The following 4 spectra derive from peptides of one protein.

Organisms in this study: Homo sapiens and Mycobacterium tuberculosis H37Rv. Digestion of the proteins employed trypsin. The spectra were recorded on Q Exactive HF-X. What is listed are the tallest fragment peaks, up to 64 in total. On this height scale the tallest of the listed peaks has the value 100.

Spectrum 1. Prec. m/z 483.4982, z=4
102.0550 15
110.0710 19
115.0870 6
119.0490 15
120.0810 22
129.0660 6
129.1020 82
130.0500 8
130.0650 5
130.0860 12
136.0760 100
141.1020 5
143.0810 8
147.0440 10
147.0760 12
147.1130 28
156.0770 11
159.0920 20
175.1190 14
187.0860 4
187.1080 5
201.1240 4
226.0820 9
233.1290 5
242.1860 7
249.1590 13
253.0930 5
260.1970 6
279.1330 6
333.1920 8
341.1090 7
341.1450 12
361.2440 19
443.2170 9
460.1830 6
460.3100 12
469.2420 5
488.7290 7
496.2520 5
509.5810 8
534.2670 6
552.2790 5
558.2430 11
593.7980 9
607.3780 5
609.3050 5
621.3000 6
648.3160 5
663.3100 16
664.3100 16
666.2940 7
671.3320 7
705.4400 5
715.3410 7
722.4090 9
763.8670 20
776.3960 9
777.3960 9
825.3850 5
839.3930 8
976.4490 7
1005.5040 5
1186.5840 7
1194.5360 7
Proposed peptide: YIKPGGEPIHDVEYWK
Match probability: 0.99
Marked peaks: E immonium at 102.06, H immonium at 110.07, y1-H2O at 129.10, y1-NH3 at 130.09, Y immonium at 136.08, y1 at 147.11, W immonium at 159.09, a2 at 249.16, y2 at 333.19, int PGGE at 341.15, y7^2 at 488.73, y3 at 496.25, y13^3 at 509.58, y14^3 at 552.28, y9^2 at 593.80, y12^2 at 715.34, y13^2 at 763.87, y6 at 839.39, y7 at 976.45, y9 at 1186.58

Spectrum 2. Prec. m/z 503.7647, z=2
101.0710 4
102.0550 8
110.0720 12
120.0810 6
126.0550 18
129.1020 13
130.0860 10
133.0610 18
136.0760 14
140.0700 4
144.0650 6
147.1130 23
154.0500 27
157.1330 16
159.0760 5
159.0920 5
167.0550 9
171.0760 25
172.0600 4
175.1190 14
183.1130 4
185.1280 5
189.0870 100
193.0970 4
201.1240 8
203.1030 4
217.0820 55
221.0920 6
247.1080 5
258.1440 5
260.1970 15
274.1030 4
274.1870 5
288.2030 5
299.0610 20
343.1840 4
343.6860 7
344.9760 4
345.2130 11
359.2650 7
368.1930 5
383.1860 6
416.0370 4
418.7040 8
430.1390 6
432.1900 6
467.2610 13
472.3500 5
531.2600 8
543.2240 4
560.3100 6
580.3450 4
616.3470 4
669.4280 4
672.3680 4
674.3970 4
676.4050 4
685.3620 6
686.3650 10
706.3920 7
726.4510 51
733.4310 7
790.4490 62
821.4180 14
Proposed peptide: SEGGGM[+15.9949]LVLK
Match probability: 0.99
Marked peaks: E immonium at 102.06, y1-H2O at 129.10, y1-NH3 at 130.09, y1 at 147.11, a2 at 189.09, b2 at 217.08, y2 at 260.20, b3 at 274.10, y3 at 359.27, y4 at 472.35, y7-CH4SO at 669.43, y6 at 676.41, y8-CH4SO at 726.45, y7 at 733.43, y8 at 790.45

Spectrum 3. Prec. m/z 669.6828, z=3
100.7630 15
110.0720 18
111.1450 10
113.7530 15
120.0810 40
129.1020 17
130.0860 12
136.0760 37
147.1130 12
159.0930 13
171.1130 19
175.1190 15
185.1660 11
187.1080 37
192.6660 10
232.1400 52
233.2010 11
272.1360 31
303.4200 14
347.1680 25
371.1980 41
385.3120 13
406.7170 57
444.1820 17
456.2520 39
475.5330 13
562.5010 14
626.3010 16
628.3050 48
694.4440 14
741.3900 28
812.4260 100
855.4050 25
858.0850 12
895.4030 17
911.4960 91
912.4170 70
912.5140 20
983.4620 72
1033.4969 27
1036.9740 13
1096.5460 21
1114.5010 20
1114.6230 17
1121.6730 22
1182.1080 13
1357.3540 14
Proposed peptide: RDGDAILAVIAGSAVNHDGR
Match probability: 0.99
Marked peaks: H immonium at 110.07, int AV at 171.11, y1 at 175.12, y2 at 232.14, b2 at 272.14, y3 at 347.17, b7^2 at 371.20, b8^2 at 406.72, b4 at 444.18, b9^2 at 456.25, b6 at 628.31, b7 at 741.39, b8 at 812.43, y8 at 855.41, y9-NH3 at 895.40, b9 at 911.50, y9 at 912.42, y10 at 983.46, y11 at 1096.55

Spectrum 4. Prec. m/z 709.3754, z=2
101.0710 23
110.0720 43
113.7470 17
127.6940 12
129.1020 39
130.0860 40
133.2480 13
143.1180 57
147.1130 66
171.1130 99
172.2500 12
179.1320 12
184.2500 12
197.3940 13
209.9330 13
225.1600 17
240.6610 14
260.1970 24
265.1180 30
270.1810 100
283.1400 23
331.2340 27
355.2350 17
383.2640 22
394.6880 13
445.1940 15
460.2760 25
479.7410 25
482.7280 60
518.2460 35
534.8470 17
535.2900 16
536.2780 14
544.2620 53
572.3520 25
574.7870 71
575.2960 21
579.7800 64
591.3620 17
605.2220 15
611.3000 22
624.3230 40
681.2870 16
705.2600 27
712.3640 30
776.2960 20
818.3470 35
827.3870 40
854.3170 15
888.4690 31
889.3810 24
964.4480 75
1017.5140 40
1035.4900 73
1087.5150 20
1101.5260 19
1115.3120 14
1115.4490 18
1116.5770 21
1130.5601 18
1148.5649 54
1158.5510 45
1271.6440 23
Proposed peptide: AVVLAHDHDEAIK
Match probability: 0.99
Marked peaks: H immonium at 110.07, y1-H2O at 129.10, y1-NH3 at 130.09, a2 at 143.12, y1 at 147.11, b2 at 171.11, y2 at 260.20, b3 at 270.18, y3 at 331.23, b4 at 383.26, y4 at 460.28, b9^2 at 479.74, y8^2 at 482.73, y9^2 at 518.25, b10^2 at 544.26, y10^2 at 574.79, b11^2 at 579.78, b6 at 591.36, y11^2 at 624.32, y6 at 712.36, y7 at 827.39, y8 at 964.45, y9 at 1035.49, b10 at 1087.52, y10-H2O at 1130.56, y10 at 1148.56, b11 at 1158.55, b12 at 1271.64

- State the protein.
  Polyketide synthase Pks13 (pks13, I6X8D2, Mycobacterium tuberculosis).